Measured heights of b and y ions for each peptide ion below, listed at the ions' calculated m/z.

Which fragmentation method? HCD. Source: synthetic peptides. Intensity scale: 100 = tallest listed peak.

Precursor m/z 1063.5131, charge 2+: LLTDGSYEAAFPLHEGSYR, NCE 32
175.12 5 y1
227.18 14 b2
328.22 3 b3
338.18 2 y2
425.21 2 y3
443.25 2 b4
482.24 23 y4
500.27 2 b5
553.27 2 y9²⁺
587.30 3 b6
588.79 1 y10²⁺
611.28 16 y5
624.31 3 y11²⁺
688.83 2 y12²⁺
748.34 21 y6
750.37 2 b7
770.36 2 y13²⁺
813.88 2 y14²⁺
842.39 7 y15²⁺
851.41 1 b16²⁺
861.42 8 y7
879.41 3 b8
899.91 3 y16²⁺
950.43 11 y17²⁺
950.45 11 b9
958.47 100 y8
976.46 1 b18²⁺
1006.97 2 y18²⁺
1021.48 3 b10
1105.54 40 y9
1168.55 1 b11
1176.58 30 y10
1247.62 32 y11
1376.66 21 y12
1515.75 1 b14
1539.72 12 y13
1626.75 4 y14
1644.79 1 b15
1683.78 6 y15
1798.80 3 y16
1899.85 3 y17

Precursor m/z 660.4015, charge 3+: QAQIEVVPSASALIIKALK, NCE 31
147.11 8 y1
200.10 13 b2
260.20 4 y2
328.16 14 b3
331.23 6 y3
343.25 1 y6²⁺
399.79 2 y7²⁺
435.31 2 y8²⁺
459.33 7 y4
478.83 3 y9²⁺
514.35 3 y10²⁺
557.86 3 y11²⁺
570.29 6 b5
572.41 11 y5
606.39 100 y12²⁺
655.92 21 y13²⁺
669.36 12 b6
685.50 13 y6
705.46 4 y14²⁺
768.43 7 b7
769.98 7 y15²⁺
798.58 14 y7
826.52 3 y16²⁺
869.62 8 y8
956.65 12 y9
1027.69 7 y10
1114.72 9 y11
1211.77 43 y12
1310.84 3 y13

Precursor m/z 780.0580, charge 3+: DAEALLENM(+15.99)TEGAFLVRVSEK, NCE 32
147.11 33 y1
187.07 15 b2
316.11 60 b3
363.19 19 y3
387.15 18 b4
500.24 10 b5
553.32 16 y10²⁺
618.36 40 y5
668.37 26 y12²⁺
717.43 29 y6
741.88 23 y13²⁺
798.91 100 y14²⁺
830.51 25 y7
977.58 33 y8
988.49 17 b18²⁺
1012.03 20 y18²⁺
1105.64 62 y10
1234.68 30 y11
1335.73 28 y12

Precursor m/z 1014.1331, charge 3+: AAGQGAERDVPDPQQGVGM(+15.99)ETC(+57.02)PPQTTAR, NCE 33
143.08 6 b2
175.12 7 y1
200.10 2 b3
246.16 7 y2
328.16 3 b4
337.19 5 y6²⁺
347.20 8 y3
385.71 27 y7²⁺
448.25 13 y4
456.22 2 b6
576.31 3 y5
584.27 2 b12²⁺
632.80 2 b13²⁺
673.36 18 y6
696.83 6 b14²⁺
741.36 4 b8
760.85 7 y14²⁺
760.86 7 b15²⁺
770.42 100 y7
789.37 13 b16²⁺
824.87 1 y15²⁺
838.90 2 b17²⁺
856.39 28 b9
867.41 2 b18²⁺
930.45 29 y8
937.43 15 y17²⁺
955.46 59 b10
1031.49 25 y9
1043.47 4 y19²⁺
1052.51 3 b11
1150.52 5 y21²⁺
1160.54 17 y10
1167.54 84 b12
1264.59 2 b13
1307.57 4 y11
1347.60 2 b26²⁺
1364.59 28 y12
1392.65 14 b14
1463.66 4 y13
1520.68 16 y14
1520.71 16 b15
1577.73 4 b16
1676.80 3 b17

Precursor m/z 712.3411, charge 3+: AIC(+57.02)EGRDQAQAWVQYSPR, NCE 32
175.12 13 y1
185.13 23 b2
272.17 17 y2
325.67 1 y5²⁺
345.16 8 b3
359.20 21 y3
465.71 4 b8²⁺
468.24 2 y7²⁺
474.20 2 b4
501.23 7 b9²⁺
522.27 43 y4
565.26 11 b10²⁺
600.77 11 b11²⁺
650.33 93 y5
687.32 3 b6
693.81 5 b12²⁺
743.35 4 b13²⁺
749.39 73 y6
802.35 7 b7
802.90 2 y13²⁺
831.41 27 y14²⁺
895.93 24 y15²⁺
930.41 12 b8
932.43 2 b16²⁺
935.47 49 y7
975.95 100 y16²⁺
1001.45 16 b9
1006.51 37 y8
1032.49 2 y17²⁺
1129.51 14 b10
1134.57 8 y9
1200.54 31 b11
1205.61 3 y10
1333.66 4 y11
1386.62 5 b12
1485.69 3 b13

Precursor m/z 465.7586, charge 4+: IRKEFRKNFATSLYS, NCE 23
106.05 37 y1
269.11 9 y2
407.24 1 b9³⁺
430.92 3 b10³⁺
464.60 1 b11³⁺
493.61 11 b12³⁺
531.31 100 b13³⁺
585.66 33 b14³⁺
610.36 1 b9²⁺
645.88 2 b10²⁺
696.40 3 b11²⁺
739.91 7 b12²⁺
796.46 39 b13²⁺

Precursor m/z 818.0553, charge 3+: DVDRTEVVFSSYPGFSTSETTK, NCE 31
147.11 12 y1
457.73 12 b8²⁺
527.76 55 y10²⁺
531.27 6 b9²⁺
565.28 4 y5
574.78 4 b10²⁺
609.29 6 y11²⁺
666.33 9 y6
716.32 10 b6
753.36 14 y7
815.39 25 b7
900.43 9 y8
914.46 39 b8
957.45 19 y9
1054.51 100 y10
1061.53 9 b9
1217.57 28 y11
1235.59 13 b11
1398.65 12 b12

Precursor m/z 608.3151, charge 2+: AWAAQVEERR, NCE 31
175.12 100 y1
258.12 95 b2
329.16 56 b3
331.22 64 y2
400.20 24 b4
444.24 29 y7²⁺
460.26 36 y3
479.76 48 y8²⁺
528.26 18 b5
572.80 38 y9²⁺
589.31 12 y4
627.32 12 b6
688.37 13 y5
816.43 16 y6
887.47 13 y7
958.51 31 y8
1041.51 32 b9